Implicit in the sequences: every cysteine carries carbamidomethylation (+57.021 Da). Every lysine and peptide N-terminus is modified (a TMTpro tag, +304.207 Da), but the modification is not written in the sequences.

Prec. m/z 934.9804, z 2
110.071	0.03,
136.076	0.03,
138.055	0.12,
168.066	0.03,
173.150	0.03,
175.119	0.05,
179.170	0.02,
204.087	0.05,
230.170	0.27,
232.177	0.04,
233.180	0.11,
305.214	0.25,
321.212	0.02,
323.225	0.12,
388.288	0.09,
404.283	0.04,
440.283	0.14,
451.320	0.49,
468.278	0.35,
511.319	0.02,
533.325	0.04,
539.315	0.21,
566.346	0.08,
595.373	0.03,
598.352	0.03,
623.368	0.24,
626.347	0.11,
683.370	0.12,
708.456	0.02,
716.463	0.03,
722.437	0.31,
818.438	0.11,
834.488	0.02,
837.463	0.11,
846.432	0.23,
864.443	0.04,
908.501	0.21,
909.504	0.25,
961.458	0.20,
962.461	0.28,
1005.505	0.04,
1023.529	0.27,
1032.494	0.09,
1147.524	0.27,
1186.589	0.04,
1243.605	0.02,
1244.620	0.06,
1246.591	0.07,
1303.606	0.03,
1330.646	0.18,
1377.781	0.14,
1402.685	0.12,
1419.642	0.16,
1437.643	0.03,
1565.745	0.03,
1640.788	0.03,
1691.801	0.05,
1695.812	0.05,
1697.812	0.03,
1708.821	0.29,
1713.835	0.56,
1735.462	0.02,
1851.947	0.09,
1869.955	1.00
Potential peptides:
1) YASGYN[Deamidated]ADVGDK | confident, 99%
Mods: deamidation on N6
Mass error: +0.7 ppm
Share of listed intensity explained: 49%
Taxon: Python bivittatus
Neutral mass: 1867.946 Da
Order not fixed by the main ion series: none
Fragment ions: 136.08 -> Imm-Y; 305.21 -> cleaved tag; 440.28 -> a1; 451.32 -> y1; 468.28 -> b1; 511.32 -> a2; 539.32 -> b2; 566.35 -> y2; 598.35 -> a3; 623.37 -> y3; 626.35 -> b3; 683.37 -> b4; 722.44 -> y4; 818.44 -> a5; 837.46 -> y5; 846.43 -> b5; 908.50 -> y6; 961.46 -> b6; 1023.53 -> y7; 1032.49 -> b7; 1147.52 -> b8; 1186.59 -> y8; 1243.61 -> y9; 1246.59 -> b9; 1303.61 -> b10; 1330.65 -> y10

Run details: Species of origin: Python bivittatus. Sample conditions: material: heart ventricle tissue; mixed: pooled feeding timepoints (TMT multiplex). The protein sample was treated with trypsin for digestion. Analysis was carried out on Q Exactive HF-X. Processing: isotope clusters collapsed and converted to charge 1; other peaks left as measured.